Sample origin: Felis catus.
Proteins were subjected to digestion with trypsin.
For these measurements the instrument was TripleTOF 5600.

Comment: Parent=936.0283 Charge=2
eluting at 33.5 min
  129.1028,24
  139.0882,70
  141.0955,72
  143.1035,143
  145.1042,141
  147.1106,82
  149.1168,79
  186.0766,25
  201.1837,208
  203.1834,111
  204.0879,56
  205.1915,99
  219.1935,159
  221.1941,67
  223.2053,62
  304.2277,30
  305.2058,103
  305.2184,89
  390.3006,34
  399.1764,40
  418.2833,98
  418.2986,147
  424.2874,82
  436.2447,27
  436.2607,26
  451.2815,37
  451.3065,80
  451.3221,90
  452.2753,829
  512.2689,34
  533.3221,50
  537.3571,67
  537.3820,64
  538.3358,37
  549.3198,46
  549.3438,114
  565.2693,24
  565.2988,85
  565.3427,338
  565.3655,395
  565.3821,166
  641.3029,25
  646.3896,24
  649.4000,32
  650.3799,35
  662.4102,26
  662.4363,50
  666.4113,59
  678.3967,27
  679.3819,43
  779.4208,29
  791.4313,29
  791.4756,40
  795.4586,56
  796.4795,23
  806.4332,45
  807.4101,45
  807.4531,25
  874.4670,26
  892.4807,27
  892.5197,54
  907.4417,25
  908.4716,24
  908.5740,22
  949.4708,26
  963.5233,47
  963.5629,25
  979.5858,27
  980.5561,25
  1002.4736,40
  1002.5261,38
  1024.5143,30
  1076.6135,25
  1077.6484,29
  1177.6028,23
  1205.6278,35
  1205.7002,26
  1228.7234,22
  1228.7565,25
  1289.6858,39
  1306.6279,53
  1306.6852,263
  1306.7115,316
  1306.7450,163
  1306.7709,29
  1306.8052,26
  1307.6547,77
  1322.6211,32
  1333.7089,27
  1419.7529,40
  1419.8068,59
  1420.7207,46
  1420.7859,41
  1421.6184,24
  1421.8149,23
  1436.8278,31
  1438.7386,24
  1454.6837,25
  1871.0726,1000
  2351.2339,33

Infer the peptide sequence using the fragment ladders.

A precursor at m/z 936.0283 with charge 2+ means a neutral mass of 1870.042 Da.

y-ion ladder, read starting at the C-terminus, from H2O plus a proton (19.018):
y1 451.3221: +432.3043 = K(+304.21)
y3 666.4113: +215.0892 = a mass that would fit N + T, or Q + S
y4 795.4586: +129.0473 = E
y6 979.5858: +184.1272 = a mass that would fit A + L/I
y ion 1306.7115: +327.1257 = a gap (residues unknown)
y ion 1419.8068: +113.0953 = L/I
Remaining mass between the last y ion and MH+: 451.24 = F with the terminal +304.21

b ladder from the N-terminus, baseline proton = 1.007:
b1 452.2753: +451.2680 = F with the terminal +304.21
b2 565.3655: +113.0902 = L/I
b3 662.4102: +97.0447 = P
b5 892.5197: +230.1095 = a mass that would fit E + T, or M + V
b6 963.5629: +71.0432 = A
b ion 1420.7859: +457.2230 = a gap (residues unknown)
The gap from the last b ion to the whole peptide (MH+, less water) is 432.25, which corresponds to K(+304.21)

Across the two ladders, b 963.5629 to the complement of y 795.4586: 113.04 = L/I

That gives [iTRAQ8plex]-FLP[gap 230.1095]ALE[gap 215.0892]K[iTRAQ8plex]; these steps do not settle the rest. Leu and Ile weigh the same, so both are written L.

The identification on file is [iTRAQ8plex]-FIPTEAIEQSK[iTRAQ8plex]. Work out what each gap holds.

230.1095: TE, 230.090 by calculation
215.0892: QS, 215.091 by calculation
The peptide's calculated mass is 1870.066 Da.

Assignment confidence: almost certain, 99%
Assigned peaks:
y1: 451.3221
y3: 666.4113
y4: 795.4586
y6: 979.5858
y9: 1306.7115
y10: 1419.8068
b1: 452.2753
b2: 565.3655
b3: 662.4102
b5: 892.5197
b6: 963.5629
b7: 1076.6135
b9: 1333.7089
b10: 1420.7859
y9-NH3: 1289.6858
a1: 424.2874
parent: 1871.0726